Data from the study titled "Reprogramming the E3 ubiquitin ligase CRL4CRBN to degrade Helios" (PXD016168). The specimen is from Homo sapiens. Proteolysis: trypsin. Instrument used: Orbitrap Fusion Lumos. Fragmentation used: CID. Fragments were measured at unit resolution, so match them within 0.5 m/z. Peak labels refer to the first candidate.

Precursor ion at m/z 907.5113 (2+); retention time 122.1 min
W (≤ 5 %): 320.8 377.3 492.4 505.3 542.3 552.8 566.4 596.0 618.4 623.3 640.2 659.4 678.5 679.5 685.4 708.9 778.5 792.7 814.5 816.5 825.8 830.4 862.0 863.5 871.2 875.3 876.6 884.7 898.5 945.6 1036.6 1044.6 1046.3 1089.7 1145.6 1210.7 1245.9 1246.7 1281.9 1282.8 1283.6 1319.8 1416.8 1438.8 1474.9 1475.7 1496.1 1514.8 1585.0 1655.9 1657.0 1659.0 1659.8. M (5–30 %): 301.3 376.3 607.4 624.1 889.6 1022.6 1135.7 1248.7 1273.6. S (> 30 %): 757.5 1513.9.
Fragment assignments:
  757.5 y11++
  1513.9 y11
  889.6 b7-H2O
  1022.6 y6
  376.3 y1
  301.3 b1
  1135.7 y7
  1248.7 y8
  898.5 prec-H2O++
  778.5 y4
  1438.8 b11
  1416.8 y10
  1514.8 y11 isotope
  792.7 b6
  618.4 y3
  505.3 y2
  679.5 b5
  1036.6 b8
  1319.8 y9
  377.3 y1 isotope
  566.4 b4
Likeliest peptide: (tmt)-APPALIDEC(cam)IEK(tmt) (99%)
Modified residues: a TMT 6/10/11-plex tag on the N-terminus, carbamidomethylation on C9 and a TMT 6/10/11-plex tag on K12; Molecular formula: C75[13C]8H138N16[15N]2O24S; Calculated monoisotopic mass: 1813.0061 Da; Mass error: +1.1 ppm; Intensity explained: 67%; Bond coverage: 10 of 11; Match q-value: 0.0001; Source protein: TBC1 domain family member 1 (TBC1D1, Q86TI0); Position in protein: 188-199; Taxon: Homo sapiens; Order not shown by the fragments: D7-E8